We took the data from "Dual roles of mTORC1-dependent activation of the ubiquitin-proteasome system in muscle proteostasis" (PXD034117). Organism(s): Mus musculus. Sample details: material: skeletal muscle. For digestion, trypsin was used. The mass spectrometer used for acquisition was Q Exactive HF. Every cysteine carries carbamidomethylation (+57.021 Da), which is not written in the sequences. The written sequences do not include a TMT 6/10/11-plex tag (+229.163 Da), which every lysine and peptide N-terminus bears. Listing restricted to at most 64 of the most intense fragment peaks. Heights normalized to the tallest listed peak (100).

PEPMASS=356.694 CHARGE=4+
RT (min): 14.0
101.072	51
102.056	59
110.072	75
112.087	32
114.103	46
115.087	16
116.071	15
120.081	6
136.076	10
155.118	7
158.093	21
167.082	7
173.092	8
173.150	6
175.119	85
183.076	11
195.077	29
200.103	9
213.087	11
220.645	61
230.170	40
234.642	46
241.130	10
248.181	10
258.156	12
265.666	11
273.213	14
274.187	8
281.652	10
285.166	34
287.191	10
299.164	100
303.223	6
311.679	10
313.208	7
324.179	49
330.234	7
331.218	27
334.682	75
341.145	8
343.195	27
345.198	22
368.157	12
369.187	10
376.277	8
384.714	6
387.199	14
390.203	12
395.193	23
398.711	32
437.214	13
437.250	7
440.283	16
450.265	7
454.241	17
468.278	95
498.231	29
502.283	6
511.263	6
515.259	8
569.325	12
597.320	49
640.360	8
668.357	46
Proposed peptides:
#1 HTEAPGQLEGR (65%)
#2 THEAPGQLEGR (10%)
These differ by one swap of neighbours.
Interpreted peaks (top candidate): y1 (175.12), b2 (468.28), b2++ (234.64), b3 (597.32), b3++ (299.16), b4 (668.36), b4++ (334.68), y1-NH3 (158.09), b2-H2O (450.27), a2 (440.28), a3 (569.33), a4 (640.36), imm Q (101.07), imm E (102.06), imm H (110.07), imm R-NH3 (112.09), intact tag (230.17)